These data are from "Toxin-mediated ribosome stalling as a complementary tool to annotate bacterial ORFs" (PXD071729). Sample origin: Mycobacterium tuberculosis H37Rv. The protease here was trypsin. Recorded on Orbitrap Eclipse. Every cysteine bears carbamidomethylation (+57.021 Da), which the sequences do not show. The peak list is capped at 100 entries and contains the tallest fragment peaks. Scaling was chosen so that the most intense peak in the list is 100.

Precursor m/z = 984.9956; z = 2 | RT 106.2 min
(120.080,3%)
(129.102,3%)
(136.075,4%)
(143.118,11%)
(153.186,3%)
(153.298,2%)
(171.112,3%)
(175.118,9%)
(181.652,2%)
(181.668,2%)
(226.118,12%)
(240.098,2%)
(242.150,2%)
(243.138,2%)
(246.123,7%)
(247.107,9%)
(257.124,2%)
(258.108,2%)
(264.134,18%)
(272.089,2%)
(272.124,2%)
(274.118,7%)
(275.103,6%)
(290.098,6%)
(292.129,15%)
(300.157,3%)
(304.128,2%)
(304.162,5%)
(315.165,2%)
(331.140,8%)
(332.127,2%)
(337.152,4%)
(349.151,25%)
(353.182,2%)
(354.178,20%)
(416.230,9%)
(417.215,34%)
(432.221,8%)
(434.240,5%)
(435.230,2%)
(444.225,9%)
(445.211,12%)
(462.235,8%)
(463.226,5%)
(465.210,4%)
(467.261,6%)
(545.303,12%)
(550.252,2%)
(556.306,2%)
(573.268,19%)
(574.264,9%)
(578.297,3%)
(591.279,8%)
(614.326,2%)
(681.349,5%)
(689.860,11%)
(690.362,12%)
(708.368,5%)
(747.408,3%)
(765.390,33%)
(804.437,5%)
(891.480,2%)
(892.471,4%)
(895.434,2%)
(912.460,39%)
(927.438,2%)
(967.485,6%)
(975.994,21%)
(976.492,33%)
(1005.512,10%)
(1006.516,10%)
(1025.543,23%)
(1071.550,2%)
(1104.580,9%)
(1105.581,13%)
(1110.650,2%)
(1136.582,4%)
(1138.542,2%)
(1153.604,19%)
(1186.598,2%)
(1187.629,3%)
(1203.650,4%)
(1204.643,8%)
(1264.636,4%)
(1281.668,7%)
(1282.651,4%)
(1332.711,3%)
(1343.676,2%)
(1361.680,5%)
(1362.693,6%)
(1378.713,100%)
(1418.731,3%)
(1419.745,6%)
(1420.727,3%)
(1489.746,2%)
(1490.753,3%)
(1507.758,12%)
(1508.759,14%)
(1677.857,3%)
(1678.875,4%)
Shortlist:
#1 QYGIEPQQLFGYLQER (confidence 99%)
Elemental formula: C90H133N23O27
Monoisotopic mass: 1967.9741 Da
Mass error: +1.3 ppm
Bond coverage: 14 of 15
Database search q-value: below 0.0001
Protein match: Trigger factor (tig, P9WG55)
Neutral mass: 1967.977 Da
Order taken from the database: Q1-Y2
What each peak is: y11 (1378.713); y7 (912.460); precursor-H2O++ iso1 (976.492); y6 (765.390); b3 (349.151); y8 (1025.543); precursor-H2O++ (975.994); int. PQQ (354.178); y9 (1153.604); b5-H2O (573.268); a2 (264.134); b2 (292.129); y12 iso1 (1508.759); b4-NH3 (445.211); int. PQ (226.118); y12 (1507.758); y4 (545.303); y5-H2O (690.362); y11++ (689.860); int. GI-CO (143.118); y1 (175.118); b4-H2O (444.225); y3 (432.221); b4 (462.235); b3-H2O (331.140); b5 (591.279); b2-H2O (274.118); y10 (1281.668); int. PQQL (467.261); b2-NH3 (275.103); y11-NH3 iso1 (1362.693); y5 (708.368); y11-NH3++ (681.349); y11-NH3 (1361.680); y2 (304.162); a4 (434.240); y9-NH3 (1136.582); imm Y (136.075); y10-NH3 (1264.636); int. GI (171.112); int. GIE (300.157); y14 (1677.857); imm F (120.080); y12-H2O iso1 (1490.753); y7-NH3 (895.434); int. PQQLF (614.326); int. QQ (257.124); int. QE (258.108); b3-NH3 (332.127); int. QE-H2O (240.098); y12-H2O (1489.746); b10-H2O (1186.598); int. QL (242.150)
Likely interfering peptide: SSDLFSQVVNSGPGSFLAR, charge 2, m/z 984.50; its peaks: b3 (290.098); b5 (550.252); y8 (804.437); y10 (1005.512); y11 (1104.580); y12 (1203.650)